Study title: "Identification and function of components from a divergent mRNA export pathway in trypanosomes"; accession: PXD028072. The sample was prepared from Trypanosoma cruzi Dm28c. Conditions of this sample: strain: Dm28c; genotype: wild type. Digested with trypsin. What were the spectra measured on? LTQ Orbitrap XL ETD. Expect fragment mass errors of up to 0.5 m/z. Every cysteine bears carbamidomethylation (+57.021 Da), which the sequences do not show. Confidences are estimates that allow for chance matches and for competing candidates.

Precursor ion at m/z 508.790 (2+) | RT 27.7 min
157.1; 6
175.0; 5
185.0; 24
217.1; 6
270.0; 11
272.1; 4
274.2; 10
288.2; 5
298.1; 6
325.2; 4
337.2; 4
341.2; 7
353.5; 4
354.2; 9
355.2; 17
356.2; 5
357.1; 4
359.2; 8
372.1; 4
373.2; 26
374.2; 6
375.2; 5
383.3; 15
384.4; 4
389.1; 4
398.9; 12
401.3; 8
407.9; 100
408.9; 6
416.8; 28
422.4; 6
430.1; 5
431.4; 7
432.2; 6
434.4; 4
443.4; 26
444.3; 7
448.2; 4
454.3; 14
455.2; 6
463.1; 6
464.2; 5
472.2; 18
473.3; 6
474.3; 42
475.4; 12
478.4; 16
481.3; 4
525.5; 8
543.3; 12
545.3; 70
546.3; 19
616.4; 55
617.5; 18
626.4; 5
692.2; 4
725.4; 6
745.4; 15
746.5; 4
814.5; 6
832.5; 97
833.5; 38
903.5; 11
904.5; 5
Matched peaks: y1 (175.0) | b2 (185.0) | b3 (272.1) | y2 (274.2) | y3-H2O (355.2) | y3 or a4 (373.2) | b4-H2O (383.3) | b4-H2O M+1 (384.4) | b4 (401.3) | y8-H2O^2 (407.9) | y8^2 (416.8) | y9-H2O^2 (443.4) | b5-H2O (454.3) | b5-H2O M+1 (455.2) | b5 (472.2) | b5 M+1 (473.3) | y4 (474.3) | y4 M+1 (475.4) | b6 (543.3) | y5 (545.3) | y5 M+1 (546.3) | y6 (616.4) | y6 M+1 (617.5) | b7-H2O (626.4) | b8-H2O (725.4) | y7 (745.4) | y7 M+1 (746.5) | y8 (832.5) | y8 M+1 (833.5) | y9 (903.5) | y9 M+1 (904.5)
Hits:
1. IASEAATVVR	0.99
Mods: none | Intensity explained: 78% | Bond coverage: 8 of 9 | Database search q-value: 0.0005 | Residues the ladder does not order: T7-V8